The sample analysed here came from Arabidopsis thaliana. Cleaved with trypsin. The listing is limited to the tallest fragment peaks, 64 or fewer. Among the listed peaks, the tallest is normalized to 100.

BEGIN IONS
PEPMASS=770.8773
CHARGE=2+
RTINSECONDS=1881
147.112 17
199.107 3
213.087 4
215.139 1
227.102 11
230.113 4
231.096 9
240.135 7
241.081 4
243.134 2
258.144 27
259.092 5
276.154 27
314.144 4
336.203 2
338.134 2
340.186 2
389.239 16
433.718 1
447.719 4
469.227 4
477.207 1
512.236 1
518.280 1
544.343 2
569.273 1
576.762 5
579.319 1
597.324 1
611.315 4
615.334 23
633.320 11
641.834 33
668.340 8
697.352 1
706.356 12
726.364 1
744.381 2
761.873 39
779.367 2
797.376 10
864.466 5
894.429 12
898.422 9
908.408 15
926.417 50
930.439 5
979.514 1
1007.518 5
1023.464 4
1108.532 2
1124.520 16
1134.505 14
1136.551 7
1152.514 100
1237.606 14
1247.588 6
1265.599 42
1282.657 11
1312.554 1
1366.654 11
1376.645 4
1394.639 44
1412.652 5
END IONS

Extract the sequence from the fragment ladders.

A precursor at m/z 770.8773 with charge 2+ means a neutral mass of 1539.740 Da.

From the C-terminus, the y series, with water plus one proton (19.018) as its origin:
y1 147.112: +128.094 = K
y2 276.154: +129.042 = E
y3 389.239: +113.085 = L/I
y4 518.280: +129.041 = E
y5 615.334: +97.054 = P
y6 744.381: +129.047 = E
y8 930.439: +186.058 = a gap, perhaps A + D, or E + G
y? 1282.657: +352.218 = unidentified residues
From the final y ion to the whole peptide (MH+): 258.09 = a mass that would fit E + E

b ladder from the N-terminus, baseline proton = 1.007:
b2 259.092: +258.085 = a mass that would fit E + E
b? 611.315: +352.223 = unidentified residues
b? 668.340: +57.025 = G
b? 797.376: +129.036 = E
b? 926.417: +129.041 = E
b? 1023.464: +97.047 = P
b? 1152.514: +129.050 = E
b? 1265.599: +113.085 = L/I
b? 1394.639: +129.040 = E
Last b -> MH+ - H2O (whole peptide): 128.10 = K

These steps get as far as {258.085}{352.223}GEEPELEK, leaving the gaps open. I and L are not distinguished.

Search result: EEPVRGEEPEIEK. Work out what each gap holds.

- EE: calculated 258.085, observed 258.085
- PVR: calculated 352.222, observed 352.223
Its calculated mass is 1539.742 Da, and the precursor gives 1539.740.

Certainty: 0.99
Annotated peaks: 1152.514 (b_10), 926.417 (b_8), 1394.639 (b_12), 1265.599 (b_11), 761.873 (precursor-H2O++), 641.834 (y_11++), 276.154 (y_2), 258.144 (y_2-H2O), 615.334 (y_5), 147.112 (y_1), 389.239 (y_3), 1124.520 (a_10), 908.408 (b_8-H2O), 1134.505 (b_10-H2O), 1237.606 (a_11), 706.356 (y_12++), 1282.657 (y_11), 227.102 (int EP), 633.320 (y_11-NH3++), 1366.654 (a_12), 797.376 (b_7), 898.422 (a_8), 231.096 (a_2), 668.340 (b_6), 1247.588 (b_11-H2O), 259.092 (b_2), 576.762 (b_10++), 930.439 (y_8), 611.315 (b_5), 241.081 (b_2-H2O), 1376.645 (b_12-H2O), 469.227 (int EPEI), 1023.464 (b_9), 199.107 (int EP-CO), 340.186 (int PEI), 779.367 (b_7-H2O), 243.134 (int EI), 744.381 (y_6), 338.134 (b_3-H2O), 726.364 (y_6-H2O), 518.280 (y_4), 597.324 (y_5-H2O), 697.352 (y_12-H2O++), 215.139 (int EI-CO), 512.236 (b_9++)